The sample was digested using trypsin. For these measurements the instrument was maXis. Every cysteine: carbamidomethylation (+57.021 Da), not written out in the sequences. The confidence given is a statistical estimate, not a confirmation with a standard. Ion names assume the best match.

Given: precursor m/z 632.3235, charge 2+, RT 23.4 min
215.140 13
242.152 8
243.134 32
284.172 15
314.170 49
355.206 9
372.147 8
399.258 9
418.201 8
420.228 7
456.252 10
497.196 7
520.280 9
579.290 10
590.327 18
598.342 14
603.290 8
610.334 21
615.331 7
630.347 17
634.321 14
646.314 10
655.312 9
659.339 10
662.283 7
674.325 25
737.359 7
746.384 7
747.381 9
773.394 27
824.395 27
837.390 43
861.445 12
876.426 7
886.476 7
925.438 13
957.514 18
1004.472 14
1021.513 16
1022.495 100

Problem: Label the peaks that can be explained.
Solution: y2 +HK = 284.172, y3 +A = 355.206, y4 +T = 456.252, y5 +M[Oxidation] = 603.290, y6 +A = 674.325, y7 +Y = 837.390, y9 +AL = 1021.513, b2 +LE = 243.134, b3 +A = 314.170, b5 +LY = 590.327, y7-CH4SO = 773.394, y8-CH4SO = 886.476, y9-CH4SO = 957.514, y9-NH3 = 1004.472, a2 = 215.140

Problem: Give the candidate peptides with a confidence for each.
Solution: LEALYAM[Oxidation]TAHK (99%)